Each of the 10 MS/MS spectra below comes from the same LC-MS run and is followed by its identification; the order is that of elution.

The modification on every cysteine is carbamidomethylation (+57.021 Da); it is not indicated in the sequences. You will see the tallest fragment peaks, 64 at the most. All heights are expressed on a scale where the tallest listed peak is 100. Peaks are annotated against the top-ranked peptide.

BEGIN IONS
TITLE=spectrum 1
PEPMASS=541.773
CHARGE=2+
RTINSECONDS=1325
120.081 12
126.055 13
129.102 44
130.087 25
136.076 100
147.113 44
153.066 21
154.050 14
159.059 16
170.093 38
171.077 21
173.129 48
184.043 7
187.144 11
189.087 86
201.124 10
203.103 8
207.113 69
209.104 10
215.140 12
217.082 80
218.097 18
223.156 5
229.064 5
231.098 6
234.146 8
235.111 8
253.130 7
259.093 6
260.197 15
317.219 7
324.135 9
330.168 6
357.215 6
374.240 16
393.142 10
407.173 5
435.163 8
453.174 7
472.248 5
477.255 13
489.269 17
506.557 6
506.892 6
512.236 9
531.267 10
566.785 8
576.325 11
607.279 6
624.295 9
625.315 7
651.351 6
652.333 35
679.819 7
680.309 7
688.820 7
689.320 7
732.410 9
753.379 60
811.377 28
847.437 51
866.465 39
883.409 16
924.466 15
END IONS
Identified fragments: y_1-H2O+ at 129.102; y_1-NH3+ at 130.087; immonium Y at 136.076; y_1+ at 147.113; int LT-CO at 187.144; a_2+ at 189.087; int LT at 215.140; b_2+ at 217.082; y_2+ at 260.197; b_3+ at 330.168; y_3-NH3+ at 357.215; y_3+ at 374.240; int YDN at 393.142; y_4+ at 489.269; y_5+ at 652.333; y_6+ at 753.379; y_7+ at 866.465
Suggested sequence: SELTYDNLK (confidence 99%)
Chemical formula: C47H75N11O18; Cleavages seen: 7 of 8; Order not fixed by the main ion series: S1-E2

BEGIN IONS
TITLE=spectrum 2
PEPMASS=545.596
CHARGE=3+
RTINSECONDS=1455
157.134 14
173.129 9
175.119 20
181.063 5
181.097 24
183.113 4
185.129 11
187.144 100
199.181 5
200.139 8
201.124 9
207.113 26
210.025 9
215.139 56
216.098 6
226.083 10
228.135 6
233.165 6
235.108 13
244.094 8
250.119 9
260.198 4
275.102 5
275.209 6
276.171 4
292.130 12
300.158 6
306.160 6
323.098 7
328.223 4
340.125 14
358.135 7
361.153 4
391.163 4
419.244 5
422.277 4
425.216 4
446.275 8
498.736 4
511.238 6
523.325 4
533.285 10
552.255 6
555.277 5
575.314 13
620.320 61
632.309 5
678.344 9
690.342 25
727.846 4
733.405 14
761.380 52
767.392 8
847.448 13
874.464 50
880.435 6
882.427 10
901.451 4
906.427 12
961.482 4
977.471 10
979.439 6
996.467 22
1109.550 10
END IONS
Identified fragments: b_2-NH3+ at 275.102; y_2+ at 275.209; b_2+ at 292.130; b_3-H2O+ at 361.153; y_3+ at 422.277; y_8++ at 498.736; y_4+ at 523.325; y_9++ at 555.277; y_12-NH3++ at 727.846; y_6+ at 767.392; y_7+ at 882.427; y_8-NH3+ at 979.439; y_8+ at 996.467; y_9+ at 1109.550
Suggested sequence: YQSFINDDETFKK (confidence 90%)
Chemical formula: C74H107N17O25; Cleavages seen: 8 of 12; Order not fixed by the main ion series: Y1-Q2, S3-F4, D8-E9
Looks chimeric with: ENNISNLMR [z=2] - y_1+ at 175.119; b_2+ at 244.094; y_2+ at 306.160; b_3+ at 358.135; y_3+ at 419.244; y_4+ at 533.285; y_5+ at 620.320; y_6+ at 733.405; y_7+ at 847.448

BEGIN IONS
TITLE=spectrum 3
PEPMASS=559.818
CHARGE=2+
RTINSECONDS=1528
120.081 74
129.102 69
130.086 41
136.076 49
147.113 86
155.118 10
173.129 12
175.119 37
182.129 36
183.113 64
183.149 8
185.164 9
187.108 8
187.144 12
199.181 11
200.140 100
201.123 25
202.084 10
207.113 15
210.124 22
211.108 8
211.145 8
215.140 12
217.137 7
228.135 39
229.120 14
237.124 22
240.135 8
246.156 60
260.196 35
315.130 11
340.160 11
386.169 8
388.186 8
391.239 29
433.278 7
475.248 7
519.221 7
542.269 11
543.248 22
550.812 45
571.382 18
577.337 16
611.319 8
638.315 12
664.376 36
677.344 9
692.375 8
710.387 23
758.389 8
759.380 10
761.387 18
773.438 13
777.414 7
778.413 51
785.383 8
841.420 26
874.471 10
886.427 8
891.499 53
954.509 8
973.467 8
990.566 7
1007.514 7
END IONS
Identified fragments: y_1-H2O+ at 129.102; y_1-NH3+ at 130.086; y_1+ at 147.113; int SV at 187.108; a_2+ at 200.140; int NS at 202.084; b_2-H2O+ at 210.124; b_2-NH3+ at 211.108; b_2+ at 228.135; y_2+ at 260.196; int NSSV at 388.186; y_3+ at 391.239; p-H2O++ at 550.812; y_5+ at 577.337; b_6-H2O+ at 611.319; y_6+ at 664.376; b_7-H2O+ at 710.387; y_7-NH3+ at 761.387; y_7+ at 778.413; b_8-H2O+ at 841.420; y_8-NH3+ at 874.471; y_8+ at 891.499; b_9-H2O+ at 954.509; y_9+ at 990.566
Suggested sequence: QVLNSSVMIK (confidence 99%)
Chemical formula: C48H87N13O15S; Cleavages seen: 8 of 9; Order not fixed by the main ion series: S6-V7
Looks chimeric with: FSTFYDNVK [z=2] - y_4+ at 475.248; y_5+ at 638.315; y_6+ at 785.383; y_7+ at 886.427; y_8+ at 973.467

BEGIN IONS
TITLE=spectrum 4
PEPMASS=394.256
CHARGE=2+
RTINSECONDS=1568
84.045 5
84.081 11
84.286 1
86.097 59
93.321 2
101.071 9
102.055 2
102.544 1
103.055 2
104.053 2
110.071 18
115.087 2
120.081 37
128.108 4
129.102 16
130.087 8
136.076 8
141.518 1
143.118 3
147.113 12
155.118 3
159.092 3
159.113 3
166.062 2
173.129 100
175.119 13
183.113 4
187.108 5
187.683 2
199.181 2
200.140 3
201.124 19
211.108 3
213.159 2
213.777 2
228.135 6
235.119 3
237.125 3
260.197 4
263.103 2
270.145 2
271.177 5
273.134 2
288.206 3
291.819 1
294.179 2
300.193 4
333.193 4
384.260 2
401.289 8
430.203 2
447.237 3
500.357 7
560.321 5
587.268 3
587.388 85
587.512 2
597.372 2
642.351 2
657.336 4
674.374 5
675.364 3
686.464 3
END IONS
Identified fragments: immonium L/I at 86.097; int VS-CO at 159.113; a_2+ at 173.129; y_1+ at 175.119; b_2-H2O+ at 183.113; int VS at 187.108; b_2+ at 201.124; int VL at 213.159; b_3-H2O+ at 270.145; y_2-NH3+ at 271.177; y_2+ at 288.206; int SVL at 300.193; y_3-NH3+ at 384.260; y_3+ at 401.289; y_4+ at 500.357; y_5+ at 587.388; y_6+ at 686.464
Suggested sequence: TVSVLLR (confidence 99%)
Chemical formula: C35H66N10O10; Cleavages seen: 6 of 6; Order not fixed by the main ion series: none

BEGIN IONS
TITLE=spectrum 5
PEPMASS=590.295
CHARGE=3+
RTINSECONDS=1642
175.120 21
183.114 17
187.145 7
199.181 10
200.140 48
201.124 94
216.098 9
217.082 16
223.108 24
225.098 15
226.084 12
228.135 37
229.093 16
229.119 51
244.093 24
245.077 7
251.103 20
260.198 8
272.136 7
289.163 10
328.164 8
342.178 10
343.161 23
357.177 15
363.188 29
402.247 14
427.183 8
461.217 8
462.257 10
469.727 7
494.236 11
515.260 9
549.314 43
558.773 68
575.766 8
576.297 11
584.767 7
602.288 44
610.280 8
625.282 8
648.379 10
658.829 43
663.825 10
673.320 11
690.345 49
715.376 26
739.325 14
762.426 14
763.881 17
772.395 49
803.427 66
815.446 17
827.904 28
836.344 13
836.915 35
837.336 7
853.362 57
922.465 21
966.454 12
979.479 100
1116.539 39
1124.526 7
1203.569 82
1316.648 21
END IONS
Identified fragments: a_2+ at 216.098; b_2-H2O+ at 226.084; b_2+ at 244.093; int NNV at 328.164; int NNI at 342.178; b_3+ at 357.177; y_3+ at 363.188; b_7++ at 427.183; y_4+ at 462.257; b_4+ at 494.236; y_5+ at 576.297; b_5+ at 625.282; y_6-NH3+ at 673.320; y_6+ at 690.345; b_6+ at 739.325; y_7+ at 803.427; y_14++ at 827.904; b_7-NH3+ at 836.344; b_7+ at 853.362; b_8+ at 966.454
Suggested sequence: NELHMNNILNNVSEK (confidence 99%)
Chemical formula: C73H121N23O26S; Cleavages seen: 12 of 14; Order not fixed by the main ion series: S13-K15

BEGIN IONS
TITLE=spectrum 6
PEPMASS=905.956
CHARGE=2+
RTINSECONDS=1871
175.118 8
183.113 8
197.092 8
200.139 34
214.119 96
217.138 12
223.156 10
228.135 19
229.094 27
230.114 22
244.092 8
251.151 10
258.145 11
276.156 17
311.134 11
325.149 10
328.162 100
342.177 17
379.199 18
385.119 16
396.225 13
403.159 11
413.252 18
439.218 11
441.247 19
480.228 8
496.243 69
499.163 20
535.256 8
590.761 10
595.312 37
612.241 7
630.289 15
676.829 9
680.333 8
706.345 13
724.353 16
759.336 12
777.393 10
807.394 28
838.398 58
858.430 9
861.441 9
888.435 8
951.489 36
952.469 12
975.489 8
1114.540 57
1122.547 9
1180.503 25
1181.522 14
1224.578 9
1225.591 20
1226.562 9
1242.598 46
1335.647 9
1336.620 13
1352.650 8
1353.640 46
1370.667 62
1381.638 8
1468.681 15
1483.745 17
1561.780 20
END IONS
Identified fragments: b_2-NH3+ at 197.092; int NI-CO at 200.139; b_2+ at 214.119; int NI at 228.135; int NN at 229.094; int NE at 244.092; y_2-H2O+ at 258.145; y_2+ at 276.156; b_3-NH3+ at 311.134; b_3+ at 328.162; int NNI at 342.177; a_4+ at 413.252; y_3+ at 439.218; b_4+ at 441.247; y_4+ at 496.243; y_5+ at 595.312; y_11-H2O++ at 676.829; b_6-NH3+ at 680.333; y_6-H2O+ at 706.345; y_6+ at 724.353; y_7+ at 838.398; y_8+ at 951.489; y_9+ at 1114.540; y_10-H2O+ at 1224.578; y_10-NH3+ at 1225.591; y_10+ at 1242.598; y_11-H2O+ at 1352.650; y_11-NH3+ at 1353.640; y_11+ at 1370.667; y_12+ at 1483.745
Suggested sequence: VNNIQQYINEVGYEK (confidence 99%)
Chemical formula: C80H123N21O27; Cleavages seen: 12 of 14; Order not fixed by the main ion series: V1-N2, E14-K15

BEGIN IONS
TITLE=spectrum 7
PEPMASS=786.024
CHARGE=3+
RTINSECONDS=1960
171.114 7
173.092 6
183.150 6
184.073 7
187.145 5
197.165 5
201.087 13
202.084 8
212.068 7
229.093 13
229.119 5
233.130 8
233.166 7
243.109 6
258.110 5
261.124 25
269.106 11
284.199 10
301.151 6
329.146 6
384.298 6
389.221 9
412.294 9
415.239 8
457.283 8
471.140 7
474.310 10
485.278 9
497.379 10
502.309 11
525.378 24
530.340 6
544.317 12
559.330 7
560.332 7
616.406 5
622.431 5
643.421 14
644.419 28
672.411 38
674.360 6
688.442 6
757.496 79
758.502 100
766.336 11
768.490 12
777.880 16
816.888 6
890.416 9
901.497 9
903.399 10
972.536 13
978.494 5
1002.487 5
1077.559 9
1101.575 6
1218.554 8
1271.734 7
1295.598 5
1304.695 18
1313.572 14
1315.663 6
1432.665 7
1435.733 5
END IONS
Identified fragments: b_2-NH3+ at 212.068; b_2+ at 229.093; y_7+ at 766.336; y_15++ at 816.888; y_16++ at 890.416; y_8+ at 903.399; y_11+ at 1218.554; y_13+ at 1432.665
Suggested sequence: NNNSFFSIDVTDVHGDSISCK (confidence 90%)
Chemical formula: C99H150N28O37S; Cleavages seen: 7 of 20; Order not fixed by the main ion series: N3-F5, S7-I8, D9-V10, T11-V13, G15-K21
Looks chimeric with: HMNIVLVDAEEFR [z=2] - b_2+ at 269.106; y_8+ at 978.494; y_9+ at 1077.559; y_11+ at 1304.695; y_12+ at 1435.733

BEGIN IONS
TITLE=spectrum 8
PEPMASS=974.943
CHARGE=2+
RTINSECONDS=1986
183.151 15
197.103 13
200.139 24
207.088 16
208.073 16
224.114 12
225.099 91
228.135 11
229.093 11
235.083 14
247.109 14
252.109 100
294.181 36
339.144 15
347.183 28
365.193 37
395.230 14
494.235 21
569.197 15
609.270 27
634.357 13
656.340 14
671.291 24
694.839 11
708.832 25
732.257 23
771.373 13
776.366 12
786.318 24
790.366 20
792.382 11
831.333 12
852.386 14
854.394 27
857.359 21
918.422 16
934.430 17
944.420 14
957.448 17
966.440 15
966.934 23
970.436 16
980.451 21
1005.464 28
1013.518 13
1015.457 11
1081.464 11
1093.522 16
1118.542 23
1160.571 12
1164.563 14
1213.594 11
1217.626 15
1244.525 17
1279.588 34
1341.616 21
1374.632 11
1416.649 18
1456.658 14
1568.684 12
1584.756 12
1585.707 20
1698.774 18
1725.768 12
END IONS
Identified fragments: a_2+ at 197.103; b_2-H2O+ at 207.088; b_2+ at 225.099; y_2+ at 294.181; b_3+ at 339.144; y_3+ at 395.230; y_8-H2O++ at 494.235; b_5+ at 569.197; y_5+ at 656.340; b_6+ at 732.257; y_6+ at 771.373; b_7+ at 831.333; y_14-NH3++ at 854.394; y_7+ at 934.430; b_8+ at 944.420; p-NH3++ at 966.440; p-NH3++ M+1 at 966.934; y_8+ at 1005.464; b_9+ at 1015.457; y_9+ at 1118.542; y_10+ at 1217.626
Suggested sequence: SHNDDYVLAYDNFTFK (confidence 99%)
Chemical formula: C89H121N21O29; Cleavages seen: 11 of 15; Order not fixed by the main ion series: S1-H2, N12-F13, F15-K16

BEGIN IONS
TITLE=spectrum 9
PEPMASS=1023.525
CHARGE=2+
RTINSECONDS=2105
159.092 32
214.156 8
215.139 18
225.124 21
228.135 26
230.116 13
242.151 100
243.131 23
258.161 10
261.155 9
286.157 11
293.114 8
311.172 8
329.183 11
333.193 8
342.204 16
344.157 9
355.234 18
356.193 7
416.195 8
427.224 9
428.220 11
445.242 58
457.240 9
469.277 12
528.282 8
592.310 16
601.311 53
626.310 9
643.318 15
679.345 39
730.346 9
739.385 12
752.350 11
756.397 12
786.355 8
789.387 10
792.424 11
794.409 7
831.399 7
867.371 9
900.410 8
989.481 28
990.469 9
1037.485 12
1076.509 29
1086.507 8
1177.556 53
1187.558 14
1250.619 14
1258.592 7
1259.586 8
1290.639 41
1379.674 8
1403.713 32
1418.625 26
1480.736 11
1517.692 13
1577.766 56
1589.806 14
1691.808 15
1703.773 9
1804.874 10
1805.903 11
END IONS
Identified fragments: a_2+ at 214.156; b_2-NH3+ at 225.124; b_2+ at 242.151; y_2+ at 261.155; b_3+ at 355.234; int QIN at 356.193; y_4-H2O+ at 427.224; y_4-NH3+ at 428.220; y_4+ at 445.242; b_4+ at 469.277; y_5+ at 592.310; y_6+ at 679.345; y_14++ at 789.387; y_7+ at 792.424; y_11+ at 1250.619; y_12+ at 1379.674; y_13+ at 1480.736; y_14+ at 1577.766; y_15+ at 1691.808; y_16+ at 1804.874
Suggested sequence: IQINPTETDELISFPSNK (confidence 99%)
Chemical formula: C90H144N22O32; Cleavages seen: 11 of 17; Order not fixed by the main ion series: I1-Q2, T8-L11, P15-S16, N17-K18

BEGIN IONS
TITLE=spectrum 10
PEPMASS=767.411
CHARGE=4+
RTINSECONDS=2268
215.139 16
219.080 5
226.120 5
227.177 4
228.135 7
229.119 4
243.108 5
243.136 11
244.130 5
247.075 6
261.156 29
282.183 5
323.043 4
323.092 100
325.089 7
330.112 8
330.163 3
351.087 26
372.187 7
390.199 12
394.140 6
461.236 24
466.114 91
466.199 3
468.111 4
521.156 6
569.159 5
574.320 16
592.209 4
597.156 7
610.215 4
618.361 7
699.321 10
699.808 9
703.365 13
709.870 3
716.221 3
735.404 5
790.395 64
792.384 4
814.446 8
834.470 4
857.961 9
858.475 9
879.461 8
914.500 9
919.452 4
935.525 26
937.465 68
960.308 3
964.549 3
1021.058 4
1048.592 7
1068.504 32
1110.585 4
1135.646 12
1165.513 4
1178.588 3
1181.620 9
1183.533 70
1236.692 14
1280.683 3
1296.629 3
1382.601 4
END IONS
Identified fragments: a_2+ at 215.139; b_2+ at 243.136; y_7+++ at 261.156; y_15++ at 814.446; y_16++ at 857.961; b_8-H2O+ at 879.461; y_17++ at 914.500; y_19++ at 1021.058; y_10+ at 1110.585; y_11+ at 1181.620; y_12+ at 1280.683
Suggested sequence: EIINQLDAENVLSPIHVAAEEGHVEVLK (confidence 90%)
Chemical formula: C135H220N36O45; Cleavages seen: 9 of 27; Order not fixed by the main ion series: E1-I2, I3-E9, N10-V11, P14-H16, A19-E21, G22-K28

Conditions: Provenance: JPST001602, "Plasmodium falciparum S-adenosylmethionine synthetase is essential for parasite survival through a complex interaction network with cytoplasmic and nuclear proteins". Sample conditions: organism: Plasmodium falciparum; strain: NF54; extract: streptavidin pull-down of biotinylated proteins; method: nanoLC-MS/MS Orbitrap Exploris 480 DDA positive mode. Proteins were subjected to digestion with trypsin. MS/MS fragmentation: HCD.